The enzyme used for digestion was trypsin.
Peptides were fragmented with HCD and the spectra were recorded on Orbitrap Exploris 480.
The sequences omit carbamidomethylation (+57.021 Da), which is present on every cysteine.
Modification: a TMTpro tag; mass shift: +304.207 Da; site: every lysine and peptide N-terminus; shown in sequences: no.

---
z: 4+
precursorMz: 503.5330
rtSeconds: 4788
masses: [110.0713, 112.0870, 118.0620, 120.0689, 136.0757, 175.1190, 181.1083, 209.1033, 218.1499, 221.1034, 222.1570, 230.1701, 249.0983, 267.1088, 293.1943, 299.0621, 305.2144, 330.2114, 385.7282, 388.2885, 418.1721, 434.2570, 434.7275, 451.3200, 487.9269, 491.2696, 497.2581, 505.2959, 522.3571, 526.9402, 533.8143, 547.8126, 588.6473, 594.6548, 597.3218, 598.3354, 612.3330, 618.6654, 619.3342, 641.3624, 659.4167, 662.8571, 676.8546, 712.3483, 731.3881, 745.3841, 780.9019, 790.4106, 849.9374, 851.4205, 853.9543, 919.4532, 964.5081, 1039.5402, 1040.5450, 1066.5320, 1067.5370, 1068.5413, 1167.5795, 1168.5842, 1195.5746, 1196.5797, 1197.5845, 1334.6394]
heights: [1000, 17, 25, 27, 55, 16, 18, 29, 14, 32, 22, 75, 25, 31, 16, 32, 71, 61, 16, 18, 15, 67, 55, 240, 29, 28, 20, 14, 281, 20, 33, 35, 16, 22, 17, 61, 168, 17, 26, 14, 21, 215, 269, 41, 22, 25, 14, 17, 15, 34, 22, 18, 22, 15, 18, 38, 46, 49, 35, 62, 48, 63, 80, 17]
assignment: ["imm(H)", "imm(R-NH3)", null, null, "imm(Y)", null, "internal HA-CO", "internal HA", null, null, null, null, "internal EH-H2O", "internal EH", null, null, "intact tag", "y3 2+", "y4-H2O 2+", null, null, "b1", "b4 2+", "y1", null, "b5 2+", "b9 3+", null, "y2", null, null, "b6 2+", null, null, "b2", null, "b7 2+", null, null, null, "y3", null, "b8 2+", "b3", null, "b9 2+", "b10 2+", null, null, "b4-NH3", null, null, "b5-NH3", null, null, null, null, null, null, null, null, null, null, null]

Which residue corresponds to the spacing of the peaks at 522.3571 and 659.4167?
Here the gap is 137.0596, a match for histidine (H) with its residue mass of 137.0589.

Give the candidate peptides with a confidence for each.
EYDRLLEEHAK
Assignment confidence: near certain, 99%

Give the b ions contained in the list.
b1, b2, b3, b4, b5, b6, b7, b8, b9 and b10.

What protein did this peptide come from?
B-cell receptor-associated protein 31 (BCAP31, P51572), residues 222 to 232.